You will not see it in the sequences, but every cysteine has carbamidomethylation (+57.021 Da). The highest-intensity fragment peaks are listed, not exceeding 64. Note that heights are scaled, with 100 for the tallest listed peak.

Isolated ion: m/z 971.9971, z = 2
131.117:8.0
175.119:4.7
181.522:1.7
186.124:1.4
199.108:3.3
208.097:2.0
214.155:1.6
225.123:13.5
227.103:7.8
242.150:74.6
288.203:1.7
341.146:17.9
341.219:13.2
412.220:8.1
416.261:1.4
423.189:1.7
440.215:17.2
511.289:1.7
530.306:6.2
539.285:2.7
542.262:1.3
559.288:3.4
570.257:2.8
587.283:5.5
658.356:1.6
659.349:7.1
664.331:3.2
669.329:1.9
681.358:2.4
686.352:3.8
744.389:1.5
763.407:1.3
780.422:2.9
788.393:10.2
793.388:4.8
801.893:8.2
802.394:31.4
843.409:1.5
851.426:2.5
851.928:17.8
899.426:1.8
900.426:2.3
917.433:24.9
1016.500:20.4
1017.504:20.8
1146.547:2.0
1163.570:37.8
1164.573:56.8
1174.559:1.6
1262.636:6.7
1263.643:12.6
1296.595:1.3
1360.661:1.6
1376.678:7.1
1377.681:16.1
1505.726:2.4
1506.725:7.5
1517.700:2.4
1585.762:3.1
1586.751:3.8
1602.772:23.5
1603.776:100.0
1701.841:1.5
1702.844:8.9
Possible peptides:
* LQVPENVFVEEENQLR (prob. 99%)
Theoretical neutral mass: 1941.9796 Da | Bonds covered: 14 of 15 | From protein: PsbP domain-containing protein 1 (KIW84_030677, A0A9D5AUA0) | Species: Pisum sativum | Stretches of unproven order: L1-Q2
Fragment matches: y1 (175.119) | y2 (288.203) | y3 (416.261) | y4 (530.306) | y5 (659.349) | y6 (788.393) | y7 (917.433) | y8 (1016.500) | y9 (1163.570) | y10 (1262.636) | y11 (1376.678) | y12 (1505.726) | y13 (1602.772) | y13^2 (801.893) | y14 (1701.841) | y14^2 (851.426) | b2 (242.150) | b3 (341.219) | b6 (681.358) | b7 (780.422) | y7-H2O (899.426) | y9-NH3 (1146.547) | y13-NH3 (1585.762) | b2-NH3 (225.123) | b6-NH3 (664.331) | a2 (214.155) | internal PE-CO (199.108) | internal PE (227.103) | internal PEN (341.146) | internal VPEN (440.215) | internal PENVF (587.283) | internal PENVFV (686.352) | y8 M+1 (1017.504)

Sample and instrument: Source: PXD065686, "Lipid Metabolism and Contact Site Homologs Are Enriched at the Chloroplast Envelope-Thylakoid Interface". Taxonomy: Lathyrus oleraceus. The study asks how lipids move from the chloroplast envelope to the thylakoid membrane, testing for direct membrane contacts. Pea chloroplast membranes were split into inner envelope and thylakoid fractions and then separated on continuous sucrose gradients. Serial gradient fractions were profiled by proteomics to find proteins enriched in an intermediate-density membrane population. The protease used was trypsin. MS/MS acquired on Orbitrap Eclipse.